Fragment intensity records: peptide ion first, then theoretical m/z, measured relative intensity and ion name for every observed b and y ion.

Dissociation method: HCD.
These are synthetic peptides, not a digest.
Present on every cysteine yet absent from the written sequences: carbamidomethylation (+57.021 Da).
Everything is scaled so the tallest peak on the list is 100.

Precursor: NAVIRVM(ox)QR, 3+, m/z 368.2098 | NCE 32
[175.119 20] [y1] [186.087 13] [b2] [275.144 1] [y4^2] [285.156 3] [b3] [303.178 7] [y2] [353.195 38] [y5^2] [400.726 3] [b7^2] [409.737 100] [y6^2] [450.213 3] [y3] [459.271 31] [y7^2]
[464.755 1] [b8^2] [494.790 8] [y8^2] [549.281 8] [y4]

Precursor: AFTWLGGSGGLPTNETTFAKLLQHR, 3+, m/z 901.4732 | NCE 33
[175.119 18] [y1] [219.113 24] [b2] [312.178 16] [y2] [320.160 38] [b3] [440.236 17] [y3] [506.240 8] [b4] [553.320 18] [y4] [607.854 4] [y10^2] [619.324 3] [b5] [666.405 20] [y5]
[729.397 8] [y12^2] [779.920 5] [y13^2] [794.500 12] [y6] [828.447 100] [y14^2] [865.537 14] [y7] [884.989 10] [y15^2] [913.500 9] [y16^2] [942.010 20] [y17^2] [985.526 13] [y18^2] [1012.605 12] [y8]
[1014.037 15] [y19^2] [1042.548 56] [y20^2] [1099.090 28] [y21^2] [1113.653 12] [y9] [1214.700 14] [y10] [1343.743 9] [y11] [1457.786 7] [y12] [1558.834 7] [y13] [1655.886 30] [y14]

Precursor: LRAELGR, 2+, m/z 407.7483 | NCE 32
[175.119 80] [y1] [232.140 11] [y2] [270.192 16] [b2] [345.224 28] [y3] [351.206 9] [y6^2] [470.272 40] [b4] [474.267 13] [y4] [545.304 100] [y5] [583.356 18] [b5] [640.378 31] [b6]

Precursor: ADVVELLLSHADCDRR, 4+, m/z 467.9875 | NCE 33
[166.114 9] [y2^2] [175.119 18] [y1] [187.071 29] [b2] [286.140 20] [b3] [303.642 7] [y4^2] [310.472 3] [y7^3] [331.220 32] [y2] [339.482 4] [y8^3] [361.156 2] [y5^2] [377.177 8] [y9^3]
[385.208 2] [b4] [396.674 7] [y6^2] [414.872 8] [y10^3] [452.566 8] [y11^3] [465.204 17] [y7^2] [495.581 2] [y12^3] [508.720 75] [y8^2] [528.603 3] [y13^3] [565.262 95] [y9^2] [606.278 12] [y4]
[621.804 88] [y10^2] [627.335 1] [b6] [678.346 100] [y11^2] [721.305 2] [y5] [742.867 100] [y12^2] [792.402 33] [y13^2]

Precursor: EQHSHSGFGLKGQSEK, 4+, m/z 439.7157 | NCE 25
[147.113 22] [y1] [258.108 7] [b2] [310.133 9] [b5^2] [338.685 9] [y6^2] [363.187 12] [y3] [423.738 23] [y8^2] [454.565 37] [y13^3] [484.204 9] [b9^2] [494.236 17] [b14^3] [497.272 26] [y9^2]
[500.251 100] [y14^3] [525.783 32] [y10^2] [537.250 48] [b15^3] [548.267 53] [y5] [569.299 51] [y11^2] [676.362 8] [y6] [681.344 9] [y13^2]

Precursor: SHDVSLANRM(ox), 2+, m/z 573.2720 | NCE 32
[166.053 3] [y1] [225.098 100] [b2] [322.154 1] [y2] [340.125 55] [b3] [436.197 4] [y3] [439.194 13] [b4] [490.749 3] [b9^2] [507.234 11] [y4] [526.226 4] [b5] [529.756 15] [y9^2]
[620.318 9] [y5] [639.310 2] [b6] [707.350 33] [y6] [710.347 2] [b7] [806.419 22] [y7] [824.390 1] [b8] [921.446 44] [y8]

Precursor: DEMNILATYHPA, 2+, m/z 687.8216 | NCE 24
[187.108 17] [y2] [245.077 33] [b2] [324.167 17] [y3] [376.117 14] [b3] [487.230 7] [y4] [490.160 38] [b4] [565.787 10] [y10^2] [588.278 52] [y5] [603.244 40] [b5] [659.315 68] [y6]
[716.328 10] [b6] [772.399 100] [y7] [787.365 9] [b7] [885.483 18] [y8] [999.526 24] [y9] [1130.566 8] [y10]

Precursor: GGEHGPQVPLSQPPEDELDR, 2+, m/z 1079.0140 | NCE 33
[175.119 20] [y1] [290.146 2] [y2] [381.152 33] [b4] [403.230 4] [y3] [438.173 45] [b5] [532.273 27] [y4] [535.226 2] [b6] [647.299 12] [y5] [663.284 37] [b7] [698.341 2] [y12^2]
[762.353 95] [b8] [776.342 2] [y6] [859.406 2] [b9] [860.431 4] [y15^2] [873.395 11] [y7] [888.942 5] [y16^2] [957.471 19] [y17^2] [970.448 93] [y8] [972.490 9] [b10] [1059.522 5] [b11]
[1098.506 6] [y9] [1185.538 14] [y10] [1187.580 22] [b12] [1298.622 4] [y11] [1395.675 100] [y12] [1494.743 7] [y13] [1719.855 7] [y15] [1776.876 4] [y16]

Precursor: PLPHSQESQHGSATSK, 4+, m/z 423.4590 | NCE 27
[147.113 6] [y1] [211.144 18] [b2] [223.132 9] [b4^2] [234.145 5] [y2] [266.648 2] [b5^2] [330.677 2] [b6^2] [335.193 2] [y3] [344.175 12] [y7^2] [381.184 6] [b10^3] [387.183 1] [y11^3]
[395.198 3] [b7^2] [400.191 5] [b11^3] [406.230 3] [y4] [416.193 3] [y12^3] [429.202 4] [b12^3] [438.714 3] [b8^2] [445.256 5] [b4] [451.720 5] [y9^2] [452.881 2] [b13^3] [461.880 34] [y13^3]
[486.564 1] [b14^3] [493.262 7] [y5] [494.231 100] [y14^3] [502.743 3] [b9^2] [515.574 1] [b15^3] [516.241 10] [y10^2] [531.925 13] [y15^3] [550.283 26] [y6] [571.273 3] [b10^2] [580.271 4] [y11^2]
[623.787 28] [y12^2] [643.300 1] [b12^2] [678.818 3] [b13^2] [687.342 9] [y7] [692.316 11] [y13^2] [729.342 1] [b14^2] [740.842 1] [y14^2] [876.421 2] [b8] [902.433 3] [y9] [1031.475 2] [y10]

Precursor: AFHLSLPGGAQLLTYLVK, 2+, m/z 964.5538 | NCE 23
[147.113 1] [y1] [246.181 2] [y2] [356.172 15] [b3] [359.265 3] [y3] [469.256 23] [b4] [522.329 2] [y4] [556.288 17] [b5] [623.376 5] [y5] [630.372 1] [y12^2] [669.372 72] [b6]
[736.460 1] [y6] [766.425 3] [b7] [785.425 2] [b15^2] [823.446 1] [b8] [841.967 5] [b16^2] [855.501 24] [y16^2] [880.468 1] [b9] [891.501 6] [b17^2] [929.035 1] [y17^2] [951.505 2] [b10]
[977.603 2] [y8] [1048.640 1] [y9] [1105.662 2] [y10] [1162.683 3] [y11] [1192.647 1] [b12] [1259.736 100] [y12] [1305.731 2] [b13] [1372.820 8] [y13] [1459.852 15] [y14] [1572.936 3] [y15]

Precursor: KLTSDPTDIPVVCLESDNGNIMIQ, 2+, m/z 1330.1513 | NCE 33
[147.076 29] [y1] [242.186 3] [b2] [260.160 19] [y2] [343.234 5] [b3] [391.201 7] [y3] [504.285 4] [y4] [545.293 32] [b5] [743.393 6] [b7] [789.392 2] [y7] [858.420 31] [b8]
[971.504 100] [b9] [991.451 4] [y9] [1021.491 5] [b19^2] [1078.512 3] [b20^2] [1135.054 10] [b21^2] [1167.626 16] [b11] [1266.694 17] [b12] [1426.725 3] [b13] [1539.809 2] [b14]

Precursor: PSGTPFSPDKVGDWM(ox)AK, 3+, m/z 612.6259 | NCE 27
[147.113 7] [y1] [185.092 24] [b2] [218.150 7] [y2] [242.114 6] [b3] [343.161 33] [b4] [365.185 3] [y3] [411.694 2] [y7^2] [440.214 3] [b5] [475.742 8] [y8^2] [533.255 2] [y9^2]
[551.265 18] [y4] [557.282 6] [b11^2] [581.782 17] [y10^2] [585.793 1] [b12^2] [587.282 5] [b6] [625.298 15] [y11^2] [643.307 10] [b13^2] [666.292 2] [y5] [674.314 7] [b7] [698.832 4] [y12^2]
[723.313 27] [y6] [736.346 1] [b14^2] [747.358 100] [y13^2] [797.882 6] [y14^2] [822.381 14] [y7] [826.393 51] [y15^2] [845.383 2] [b16^2] [869.909 79] [y16^2] [886.394 6] [b9] [950.476 4] [y8]
[1014.489 3] [b10] [1065.503 2] [y9] [1162.556 8] [y10] [1249.588 2] [y11] [1396.657 1] [y12] [1493.709 1] [y13]

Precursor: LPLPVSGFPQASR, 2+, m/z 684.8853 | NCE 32
[175.119 2] [y1] [211.144 54] [b2] [262.151 1] [y2] [324.228 12] [b3] [333.188 1] [y3] [421.281 2] [b4] [461.247 1] [y4] [520.349 1] [b5] [523.275 42] [y10^2] [558.299 17] [y5]
[579.817 6] [y11^2] [628.343 3] [y12^2] [705.368 4] [y6] [762.389 13] [y7] [811.471 1] [b8] [849.421 41] [y8] [948.490 13] [y9] [1045.542 100] [y10] [1158.627 18] [y11] [1255.679 3] [y12]